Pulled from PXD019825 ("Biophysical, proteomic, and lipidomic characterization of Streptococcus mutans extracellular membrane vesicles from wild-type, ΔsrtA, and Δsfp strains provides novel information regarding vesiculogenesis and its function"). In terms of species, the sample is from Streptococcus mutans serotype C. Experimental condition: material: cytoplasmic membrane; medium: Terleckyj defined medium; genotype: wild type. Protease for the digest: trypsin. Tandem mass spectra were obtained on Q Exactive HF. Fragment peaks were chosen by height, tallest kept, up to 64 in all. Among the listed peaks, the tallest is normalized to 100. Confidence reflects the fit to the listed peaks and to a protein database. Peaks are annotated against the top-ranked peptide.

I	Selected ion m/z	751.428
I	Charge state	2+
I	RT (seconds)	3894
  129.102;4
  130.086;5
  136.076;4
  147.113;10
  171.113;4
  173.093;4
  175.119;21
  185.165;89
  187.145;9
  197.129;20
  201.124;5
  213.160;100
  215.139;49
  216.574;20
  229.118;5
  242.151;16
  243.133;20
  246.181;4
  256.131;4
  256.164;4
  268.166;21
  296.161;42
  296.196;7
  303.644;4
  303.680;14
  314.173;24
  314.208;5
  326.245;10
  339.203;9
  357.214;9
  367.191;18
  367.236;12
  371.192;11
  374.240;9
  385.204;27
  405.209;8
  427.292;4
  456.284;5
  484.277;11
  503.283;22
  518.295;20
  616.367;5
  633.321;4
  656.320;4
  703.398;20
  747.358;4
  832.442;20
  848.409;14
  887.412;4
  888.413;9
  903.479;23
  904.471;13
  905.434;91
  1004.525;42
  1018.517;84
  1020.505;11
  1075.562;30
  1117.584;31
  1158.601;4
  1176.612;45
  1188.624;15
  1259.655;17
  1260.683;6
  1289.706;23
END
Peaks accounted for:
y(1)-H2O: 129.102
y(1)-NH3: 130.086
y(1): 147.113
a(2): 185.165
b(2): 213.160
y(2): 246.181
internal-VIT-H2O: 296.196
internal-VIT: 314.208
b(3): 326.245
y(3)-NH3: 357.214
internal-IEQ: 371.192
y(3): 374.240
b(4): 427.292
y(4): 503.283
y(5): 616.367
y(6): 703.398
y(7): 832.442
y(8): 903.479
y(9): 1004.525
y(10): 1075.562
y(11)-H2O: 1158.601
y(11): 1176.612
y(12): 1289.706
Possible sequences:
#1 IVITATAESIEQVK [99%]
PTMs: none | Matched intensity: 41% | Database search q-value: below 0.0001 | Source protein: U32 family peptidase (IGS65_004265, A0AAX1K5F0) | Residues: 4-17 | Taxon: Streptococcus mutans | Order not shown by the fragments: I1-V2